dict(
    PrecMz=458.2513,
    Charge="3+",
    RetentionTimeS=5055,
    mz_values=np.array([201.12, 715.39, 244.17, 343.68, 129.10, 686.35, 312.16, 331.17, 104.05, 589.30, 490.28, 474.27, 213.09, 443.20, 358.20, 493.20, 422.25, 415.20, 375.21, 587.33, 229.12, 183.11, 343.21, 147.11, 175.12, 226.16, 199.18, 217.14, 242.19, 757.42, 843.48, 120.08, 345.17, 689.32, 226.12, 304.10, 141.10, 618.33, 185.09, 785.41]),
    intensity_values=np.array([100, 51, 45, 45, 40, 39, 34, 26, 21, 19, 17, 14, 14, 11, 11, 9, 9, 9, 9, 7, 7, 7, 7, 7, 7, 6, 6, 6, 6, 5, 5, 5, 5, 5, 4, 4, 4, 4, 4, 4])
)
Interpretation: DGMILKPQFPAR
Reliability: firm
Modifications: none | Elemental formula: C62H101N17O16S | Calculated mass: 1371.7333 Da | Mass error: -0.9 ppm | Intensity explained: 22% | Bonds covered: 7 of 11 | Protein: Uncharacterized protein (DPMN_150648, A0A9D4J664) | Protein positions: 571-582 | Neutral mass: 1371.732 Da | Termini: one end was not made by the enzyme
Peak assignments: 104.05 -> imm M | 120.08 -> imm F | 175.12 -> y1 | 304.10 -> b3 | 343.21 -> y3 | 358.20 -> y6++ | 422.25 -> y7++ | 490.28 -> y4 | 618.33 -> y5 | 715.39 -> y6 | 843.48 -> y7

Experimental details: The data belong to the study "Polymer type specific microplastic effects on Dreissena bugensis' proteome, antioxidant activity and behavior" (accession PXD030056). This one is from Dreissena rostriformis bugensis. The sample: material: digestive gland. Protease used: trypsin. The data come from Q Exactive HF-X.